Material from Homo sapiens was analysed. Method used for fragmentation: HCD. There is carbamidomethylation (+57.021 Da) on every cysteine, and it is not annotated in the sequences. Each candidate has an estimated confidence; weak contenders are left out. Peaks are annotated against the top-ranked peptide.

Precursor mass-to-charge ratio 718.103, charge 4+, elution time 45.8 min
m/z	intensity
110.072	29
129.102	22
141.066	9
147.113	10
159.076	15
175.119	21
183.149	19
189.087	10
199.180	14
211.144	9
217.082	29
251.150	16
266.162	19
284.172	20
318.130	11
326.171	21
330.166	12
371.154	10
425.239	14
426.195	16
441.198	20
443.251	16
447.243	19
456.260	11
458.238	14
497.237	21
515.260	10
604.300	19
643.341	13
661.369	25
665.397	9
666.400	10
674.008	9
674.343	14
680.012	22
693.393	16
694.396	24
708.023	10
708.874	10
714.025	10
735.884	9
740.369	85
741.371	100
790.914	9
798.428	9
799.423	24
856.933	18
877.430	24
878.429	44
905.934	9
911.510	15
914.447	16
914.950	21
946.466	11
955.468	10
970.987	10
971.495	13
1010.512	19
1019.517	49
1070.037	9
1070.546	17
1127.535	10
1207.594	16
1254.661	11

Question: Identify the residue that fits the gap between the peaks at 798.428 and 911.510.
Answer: A difference of 113.082 is observed; it matches leucine or isoleucine (L/I), residue mass 113.084.

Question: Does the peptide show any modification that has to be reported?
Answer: No reportable modification.

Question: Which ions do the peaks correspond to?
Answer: 110.072 [H immonium], 129.102 [y1-H2O], 147.113 [y1], 266.162 [y2-H2O], 284.172 [y2], 318.130 [int. SET], 326.171 [int. PLD], 426.195 [b5-H2O], 441.198 [int. PLDD], 447.243 [y3], 456.260 [y7++], 497.237 [b6-H2O], 515.260 [int. HTLY], 661.369 [y5], 680.012 [y18+++], 790.914 [y14-NH3++], 798.428 [y6], 799.423 [y14++], 856.933 [y15++], 905.934 [y16-NH3++], 911.510 [y7], 914.447 [y16++], 914.950 [y16++ M+1], 970.987 [y17++], 971.495 [y17++ M+1], 1010.512 [y18-H2O++], 1019.517 [y18++], 1070.037 [y19++], 1070.546 [y19++ M+1], 1254.661 [y10]

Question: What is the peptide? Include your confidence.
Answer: GDLGTASETPLDDGASKLDDLHTLYHK
Match probability: 99%
Another precursor seems to contribute: LISEIHPGQPADR/2 at m/z 716.88, with 175.119 [y1], 443.251 [b4], 458.238 [y4], 693.393 [b6], 740.369 [y7], 877.430 [y8]